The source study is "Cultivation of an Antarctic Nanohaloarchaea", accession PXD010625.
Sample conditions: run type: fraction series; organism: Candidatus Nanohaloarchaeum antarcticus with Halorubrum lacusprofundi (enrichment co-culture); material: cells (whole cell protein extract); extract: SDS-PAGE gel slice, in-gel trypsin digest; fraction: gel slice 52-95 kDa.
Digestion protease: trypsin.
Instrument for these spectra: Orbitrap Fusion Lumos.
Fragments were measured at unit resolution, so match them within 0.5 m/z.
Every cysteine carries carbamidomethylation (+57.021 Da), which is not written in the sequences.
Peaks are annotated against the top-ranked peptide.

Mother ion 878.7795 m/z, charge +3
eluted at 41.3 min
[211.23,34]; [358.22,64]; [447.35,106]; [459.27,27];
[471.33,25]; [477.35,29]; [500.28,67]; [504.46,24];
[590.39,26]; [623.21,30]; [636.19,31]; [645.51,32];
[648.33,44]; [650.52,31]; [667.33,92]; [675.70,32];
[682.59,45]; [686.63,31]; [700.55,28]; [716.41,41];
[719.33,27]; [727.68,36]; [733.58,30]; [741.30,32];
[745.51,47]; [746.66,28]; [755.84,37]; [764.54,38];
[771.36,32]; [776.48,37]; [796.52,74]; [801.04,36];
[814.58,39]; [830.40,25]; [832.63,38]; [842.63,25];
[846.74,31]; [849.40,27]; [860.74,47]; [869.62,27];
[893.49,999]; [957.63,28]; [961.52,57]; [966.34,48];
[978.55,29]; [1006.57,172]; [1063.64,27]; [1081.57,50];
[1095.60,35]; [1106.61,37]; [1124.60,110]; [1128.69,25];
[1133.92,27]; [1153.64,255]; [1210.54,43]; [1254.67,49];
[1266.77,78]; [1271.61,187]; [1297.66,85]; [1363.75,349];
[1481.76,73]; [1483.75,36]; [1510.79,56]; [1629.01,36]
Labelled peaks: 447.35 -> y7^2, 648.33 -> b6, 667.33 -> y5, 682.59 -> y11^2, 776.48 -> b7, 796.52 -> y6, 893.49 -> y7, 961.52 -> b9, 1006.57 -> y8, 1106.61 -> b10-H2O, 1124.60 -> b10, 1153.64 -> y9, 1266.77 -> y10, 1271.61 -> b11, 1363.75 -> y11, 1481.76 -> b13, 1510.79 -> y12
Sequence: FKDTGVQNAYFPLFIPESYLER
How sure: secure
Lower-ranked matches: none close
Modified residues: none
Chemical formula: C125H180N28O35
Calculated mass: 2633.3166 Da
Mass error: +0.0 ppm
Matched intensity: 62%
Cleavages seen: 11 of 21
Precursor neutral mass: 2633.317 Da
Residues the ladder does not order: F1-V6, N8-A9, S18-R22